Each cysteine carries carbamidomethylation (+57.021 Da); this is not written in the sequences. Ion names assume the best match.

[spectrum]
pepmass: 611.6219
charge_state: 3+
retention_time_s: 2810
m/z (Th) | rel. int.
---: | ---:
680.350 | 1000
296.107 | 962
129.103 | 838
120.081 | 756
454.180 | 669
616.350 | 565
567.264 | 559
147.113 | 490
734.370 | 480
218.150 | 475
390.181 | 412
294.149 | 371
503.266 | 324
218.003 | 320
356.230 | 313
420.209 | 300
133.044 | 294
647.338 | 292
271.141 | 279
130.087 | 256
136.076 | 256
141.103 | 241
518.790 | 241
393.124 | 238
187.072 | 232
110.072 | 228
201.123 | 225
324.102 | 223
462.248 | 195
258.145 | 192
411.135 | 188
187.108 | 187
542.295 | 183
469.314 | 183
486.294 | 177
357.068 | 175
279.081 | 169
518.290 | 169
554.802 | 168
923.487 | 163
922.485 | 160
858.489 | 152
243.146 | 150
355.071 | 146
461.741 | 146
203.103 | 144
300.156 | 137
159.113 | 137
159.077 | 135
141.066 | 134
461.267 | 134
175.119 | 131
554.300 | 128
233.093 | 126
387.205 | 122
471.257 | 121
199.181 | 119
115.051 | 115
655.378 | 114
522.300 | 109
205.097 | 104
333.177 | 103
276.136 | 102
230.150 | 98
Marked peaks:
y1 +K 147.113
y2 +A 218.150
y3 +D 333.177
y4 +S 420.209
y7 +GAV 647.338
y8 +S 734.370
b2 +CY 324.102
b3 +S 411.135
y1-18 129.103
y1-17 130.087
y2-17 201.123
b3-18 393.124
a1 133.044
a2 296.107
internal SVA 258.145
imm F 120.081
imm Y 136.076
Call: CYSVAFEK[+114.0429]SGAVSDAK
Confidence: secure
Modifications: a diglycine remnant of ubiquitin on K8
Molecular formula: C78H121N21O28S
Monoisotopic mass: 1831.8411 Da
Mass error: +1.5 ppm
Intensity explained: 39%
Bond coverage: 8 of 15
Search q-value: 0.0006
Measured neutral mass: 1831.844 Da
Order not shown by the fragments: C1-Y2, V4-K8, G10-V12

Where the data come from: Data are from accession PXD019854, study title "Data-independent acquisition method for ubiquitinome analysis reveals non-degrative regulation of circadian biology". Taxonomy: Homo sapiens. Conditions of this sample: strain: U2OS; material: cells; treatment: MG132 (proteasome inhibitor); dose: 10 µM; time: 4 h; medium: DMEM with 10% fetal bovine serum; extract: diGly (K-ε-GG) antibody enrichment; fraction: pool P1. Protein cleavage by trypsin. The fragmentation method was HCD, and the measurements were made on Q Exactive.